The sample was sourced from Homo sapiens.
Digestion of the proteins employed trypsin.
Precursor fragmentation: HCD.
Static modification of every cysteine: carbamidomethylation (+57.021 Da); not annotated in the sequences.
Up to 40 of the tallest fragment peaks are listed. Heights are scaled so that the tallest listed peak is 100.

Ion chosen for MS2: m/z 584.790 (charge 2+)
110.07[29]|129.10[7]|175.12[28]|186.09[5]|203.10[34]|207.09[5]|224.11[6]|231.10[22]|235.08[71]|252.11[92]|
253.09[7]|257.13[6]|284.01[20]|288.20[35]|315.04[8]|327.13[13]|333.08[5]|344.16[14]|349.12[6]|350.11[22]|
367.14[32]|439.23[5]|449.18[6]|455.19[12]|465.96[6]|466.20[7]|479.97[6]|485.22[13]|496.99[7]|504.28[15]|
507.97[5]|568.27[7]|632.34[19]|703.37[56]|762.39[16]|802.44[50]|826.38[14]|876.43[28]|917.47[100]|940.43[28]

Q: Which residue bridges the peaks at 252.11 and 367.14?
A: They sit 115.03 apart, and that matches aspartate (D) (residue mass 115.03).

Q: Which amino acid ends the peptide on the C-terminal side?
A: That is arginine (R).

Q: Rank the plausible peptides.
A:
* NHDVAQSEIR, probability 0.99

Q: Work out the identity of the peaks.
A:
- 110.07: imm(H)
- 175.12: y1
- 224.11: a2
- 235.08: b2-NH3
- 252.11: b2
- 253.09: internal-HD
- 288.20: y2
- 349.12: b3-H2O
- 350.11: b3-NH3
- 367.14: b3
- 449.18: b4-NH3
- 466.20: b4
- 504.28: y4
- 632.34: y5
- 703.37: y6
- 802.44: y7
- 917.47: y8

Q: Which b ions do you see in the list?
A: b2, b3 and b4.

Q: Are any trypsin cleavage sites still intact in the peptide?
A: Zero missed sites.